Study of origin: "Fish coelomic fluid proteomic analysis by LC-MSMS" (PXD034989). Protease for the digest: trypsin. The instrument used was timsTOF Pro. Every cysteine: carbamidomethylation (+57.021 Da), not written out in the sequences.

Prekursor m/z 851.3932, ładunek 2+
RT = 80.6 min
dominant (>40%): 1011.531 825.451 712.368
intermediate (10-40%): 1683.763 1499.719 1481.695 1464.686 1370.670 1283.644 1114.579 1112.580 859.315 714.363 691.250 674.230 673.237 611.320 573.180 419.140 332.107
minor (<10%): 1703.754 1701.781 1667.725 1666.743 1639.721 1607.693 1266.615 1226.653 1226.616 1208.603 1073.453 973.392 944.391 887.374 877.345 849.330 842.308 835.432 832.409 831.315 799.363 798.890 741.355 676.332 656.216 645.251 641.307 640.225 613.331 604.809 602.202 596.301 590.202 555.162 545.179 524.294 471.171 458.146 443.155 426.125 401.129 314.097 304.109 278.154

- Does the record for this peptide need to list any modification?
  The answer is no.

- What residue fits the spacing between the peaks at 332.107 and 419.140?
  The difference is 87.033, which corresponds to serine (S), residue mass 87.032.

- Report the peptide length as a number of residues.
  The peptide is 15 residues long.

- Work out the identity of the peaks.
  {"278.154": "y2", "524.294": "y4", "611.320": "y5", "712.368": "y6", "825.451": "y7", "1011.531": "y8", "1112.580": "y9", "1226.616": "y10", "1283.644": "y11", "1370.670": "y12", "1499.719": "y13", "332.107": "b3", "419.140": "b4", "590.202": "b6", "691.250": "b7", "1208.603": "y10-H2O", "604.809": "y10-H2O++", "1266.615": "y11-NH3", "1481.695": "y13-H2O", "741.355": "y13-H2O++", "799.363": "y14-NH3++", "314.097": "b3-H2O", "401.129": "b4-H2O", "458.146": "b5-H2O", "573.180": "b6-NH3", "673.237": "b7-H2O", "674.230": "b7-NH3", "859.315": "b8-H2O", "973.392": "b9-NH3", "1073.453": "b10-H2O", "304.109": "a3", "1701.781": "prec"}

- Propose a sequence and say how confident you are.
  SDESGNTWLTSFVMK, near certain, 99%